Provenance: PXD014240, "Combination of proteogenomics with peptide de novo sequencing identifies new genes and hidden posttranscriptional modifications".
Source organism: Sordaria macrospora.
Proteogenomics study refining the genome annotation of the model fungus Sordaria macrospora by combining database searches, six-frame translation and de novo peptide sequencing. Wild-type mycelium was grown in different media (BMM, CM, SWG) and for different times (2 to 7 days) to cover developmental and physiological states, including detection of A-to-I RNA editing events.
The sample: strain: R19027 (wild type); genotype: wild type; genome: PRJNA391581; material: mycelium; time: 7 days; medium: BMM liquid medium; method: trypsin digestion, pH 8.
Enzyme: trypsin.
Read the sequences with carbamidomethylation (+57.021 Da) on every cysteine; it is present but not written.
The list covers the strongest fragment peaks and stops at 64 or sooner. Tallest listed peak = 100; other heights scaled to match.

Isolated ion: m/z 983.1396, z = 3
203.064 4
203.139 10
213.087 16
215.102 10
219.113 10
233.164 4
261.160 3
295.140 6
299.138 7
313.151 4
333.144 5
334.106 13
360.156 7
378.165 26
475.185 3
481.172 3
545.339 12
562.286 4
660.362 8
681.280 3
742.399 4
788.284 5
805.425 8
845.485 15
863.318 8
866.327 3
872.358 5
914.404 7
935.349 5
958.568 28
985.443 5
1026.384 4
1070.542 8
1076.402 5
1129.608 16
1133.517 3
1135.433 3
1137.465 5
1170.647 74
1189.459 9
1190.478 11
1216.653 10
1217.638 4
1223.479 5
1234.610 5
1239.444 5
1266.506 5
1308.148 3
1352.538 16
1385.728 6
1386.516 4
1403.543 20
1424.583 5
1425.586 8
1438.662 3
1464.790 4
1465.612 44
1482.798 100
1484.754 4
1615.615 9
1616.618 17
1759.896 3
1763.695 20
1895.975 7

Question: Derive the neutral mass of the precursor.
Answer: The m/z less the proton mass (1.00728), all multiplied by 3, is 2946.397 Da.

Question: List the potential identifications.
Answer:
  SDMFAENAWHYIPGGTPDLGKDKIER: 99%

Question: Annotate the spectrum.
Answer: 203.064 [b2+]; 213.087 [int PD]; 219.113 [int FA]; 313.151 [int PGGT]; 334.106 [b3+]; 481.172 [b4+]; 545.339 [y4+]; 660.362 [y5+]; 845.485 [y7+]; 866.327 [b8+]; 958.568 [y8+]; 1170.647 [y10+]; 1189.459 [b10+]; 1352.538 [b11+]; 1385.728 [y13+]; 1464.790 [y14-H2O+]; 1465.612 [b12+]; 1482.798 [y14+]; 1895.975 [y17+]

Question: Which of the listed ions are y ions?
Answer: y4, y5, y7, y8, y10, y13, y14 and y17.

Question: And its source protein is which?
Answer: Putative tetrahydroxynaphthalene reductase (teh, A7DWM4), residues 198 to 223; it is shared, with other genes numbering 1.

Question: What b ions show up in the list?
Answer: b2, b3, b4, b8, b10, b11 and b12.

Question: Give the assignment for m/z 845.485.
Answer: You are looking at y7+ at m/z 845.485, which corresponds to the last 7 residues (GKDKIER), charge 1+.